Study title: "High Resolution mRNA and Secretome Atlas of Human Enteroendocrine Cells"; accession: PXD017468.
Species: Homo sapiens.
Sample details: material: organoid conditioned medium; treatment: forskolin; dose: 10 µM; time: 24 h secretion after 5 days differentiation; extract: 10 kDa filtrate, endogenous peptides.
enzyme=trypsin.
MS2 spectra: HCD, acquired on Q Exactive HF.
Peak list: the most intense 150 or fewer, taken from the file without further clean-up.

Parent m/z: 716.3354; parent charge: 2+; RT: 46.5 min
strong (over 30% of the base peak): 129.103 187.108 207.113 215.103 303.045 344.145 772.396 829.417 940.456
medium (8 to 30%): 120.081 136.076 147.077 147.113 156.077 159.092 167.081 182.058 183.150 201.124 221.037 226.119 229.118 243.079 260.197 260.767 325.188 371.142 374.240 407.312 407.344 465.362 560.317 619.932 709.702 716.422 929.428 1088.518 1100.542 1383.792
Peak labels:
| m/z | ion |
|---|---|
| 147.113 | y1 +K |
| 260.197 | y2 +L |
| 374.240 | y3 +N |
| 560.317 | y4 +W |
| 772.396 | y6 +PD |
| 829.417 | y7 +G |
| 1088.518 | y9 +MQ |
| 215.103 | b2 +DV |
| 344.145 | b3 +E |
| 129.103 | y1-H2O |
| 940.456 | y8-NH3 |
| 187.108 | a2 |
| 201.124 | int. VE-CO |
| 229.118 | int. VE |
| 159.092 | immonium W |
Likeliest peptide: DVEMQGPDWNLK
Assignment confidence: near certain, 99%
Modified residues: none
Elemental formula: C62H94N16O21S
Calculated monoisotopic mass: 1430.6500 Da
Bonds covered: 8 of 11
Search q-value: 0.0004
Protein's organism: Homo sapiens
Cleavage: one end was not made by the enzyme
Stretches of unproven order: D1-V2, M4-Q5, P7-D8